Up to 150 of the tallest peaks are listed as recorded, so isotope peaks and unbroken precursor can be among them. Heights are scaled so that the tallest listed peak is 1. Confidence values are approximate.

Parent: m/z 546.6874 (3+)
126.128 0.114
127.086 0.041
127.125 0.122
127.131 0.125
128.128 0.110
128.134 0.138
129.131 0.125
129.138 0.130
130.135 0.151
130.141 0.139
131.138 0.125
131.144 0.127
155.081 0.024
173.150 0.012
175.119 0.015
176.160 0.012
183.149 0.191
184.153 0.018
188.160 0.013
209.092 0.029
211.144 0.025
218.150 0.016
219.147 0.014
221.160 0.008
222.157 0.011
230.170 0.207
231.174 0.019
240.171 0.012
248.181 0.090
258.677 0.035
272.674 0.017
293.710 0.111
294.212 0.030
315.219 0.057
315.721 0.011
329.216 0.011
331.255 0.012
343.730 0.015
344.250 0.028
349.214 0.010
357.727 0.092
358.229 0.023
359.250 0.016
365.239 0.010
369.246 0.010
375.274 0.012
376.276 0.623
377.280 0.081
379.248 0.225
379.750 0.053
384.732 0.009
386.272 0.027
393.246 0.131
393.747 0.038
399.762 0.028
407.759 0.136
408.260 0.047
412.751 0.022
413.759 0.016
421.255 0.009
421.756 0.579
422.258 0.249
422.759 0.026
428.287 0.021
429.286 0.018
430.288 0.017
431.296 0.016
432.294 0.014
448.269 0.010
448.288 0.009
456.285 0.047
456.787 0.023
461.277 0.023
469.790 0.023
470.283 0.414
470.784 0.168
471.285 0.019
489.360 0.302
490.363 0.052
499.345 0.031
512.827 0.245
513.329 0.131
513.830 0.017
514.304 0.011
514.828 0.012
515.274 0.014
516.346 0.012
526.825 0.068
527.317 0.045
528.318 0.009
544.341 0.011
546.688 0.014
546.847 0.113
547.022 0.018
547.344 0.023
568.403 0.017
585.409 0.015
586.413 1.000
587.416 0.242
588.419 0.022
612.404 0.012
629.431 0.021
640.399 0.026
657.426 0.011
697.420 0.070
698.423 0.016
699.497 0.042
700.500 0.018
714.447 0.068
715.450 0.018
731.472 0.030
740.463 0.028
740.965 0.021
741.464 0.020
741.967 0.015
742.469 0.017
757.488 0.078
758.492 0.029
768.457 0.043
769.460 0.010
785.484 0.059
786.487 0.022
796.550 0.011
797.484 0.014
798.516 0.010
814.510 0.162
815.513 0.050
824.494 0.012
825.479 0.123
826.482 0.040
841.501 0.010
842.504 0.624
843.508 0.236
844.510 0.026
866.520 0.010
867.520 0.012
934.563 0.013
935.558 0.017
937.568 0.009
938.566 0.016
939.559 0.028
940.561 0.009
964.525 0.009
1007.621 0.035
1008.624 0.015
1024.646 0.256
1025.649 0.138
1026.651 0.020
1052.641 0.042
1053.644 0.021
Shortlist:
#1 [TMT6plex]-RGTIGAGPIPIK[TMT6plex] (99%)
Mods: a TMT 6/10/11-plex tag on the N-terminus and a TMT 6/10/11-plex tag on K12 | Monoisotopic mass: 1637.0394 Da | Precursor error: +0.6 ppm | Order taken from the database: G2-T3
Fragment annotation:
126.128,tag reporter
127.086,int GP-CO
127.125,tag reporter
127.131,tag reporter
128.128,tag reporter
128.134,tag reporter
129.131,tag reporter
129.138,tag reporter
130.135,tag reporter
130.141,tag reporter
131.138,tag reporter
131.144,tag reporter
155.081,int GP
183.149,int PI-CO
184.153,int PI-CO isotope
211.144,int PI
230.170,whole tag
231.174,whole tag isotope
272.674,b3^2+
293.710,y3^2+
294.212,y3^2+ isotope
329.216,b4^2+
349.214,b5-NH3^2+
357.727,b5^2+
358.229,b5^2+ isotope
359.250,y1-NH3
376.276,y1
377.280,y1 isotope
384.732,b6-NH3^2+
386.272,b1
393.246,b6^2+
393.747,b6^2+ isotope
412.751,b7-H2O^2+
421.756,b7^2+
422.258,b7^2+ isotope
422.759,b7^2+ 2nd isotope
461.277,b8-H2O^2+
470.283,b8^2+
470.784,b8^2+ isotope
471.285,b8^2+ 2nd isotope
489.360,y2
490.363,y2 isotope
516.346,a3
526.825,b9^2+
527.317,b3-NH3
528.318,b3-NH3 isotope
544.341,b3
546.688,prec^3+
547.022,prec^3+ isotope
568.403,y3-H2O
586.413,y3
587.416,y3 isotope
588.419,y3 2nd isotope
629.431,a4
640.399,b4-NH3
657.426,b4
697.420,b5-NH3
698.423,b5-NH3 isotope
699.497,y4
700.500,y4 isotope
714.447,b5
715.450,b5 isotope
757.488,a6
758.492,a6 isotope
768.457,b6-NH3
769.460,b6-NH3 isotope
785.484,b6
786.487,b6 isotope
796.550,y5
814.510,a7
815.513,a7 isotope
824.494,b7-H2O
825.479,b7-NH3
826.482,b7-NH3 isotope
842.504,b7
843.508,b7 isotope
844.510,b7 2nd isotope
939.559,b8
940.561,b8 isotope
1024.646,a9
1025.649,a9 isotope
1026.651,a9 2nd isotope
1052.641,b9
1053.644,b9 isotope

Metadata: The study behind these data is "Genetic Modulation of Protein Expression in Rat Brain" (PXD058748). The sample comes from Rattus norvegicus. Conditions of this sample: material: whole brain. The peptides result from digestion with trypsin. Note that the data were acquired on Orbitrap Fusion with HCD fragmentation.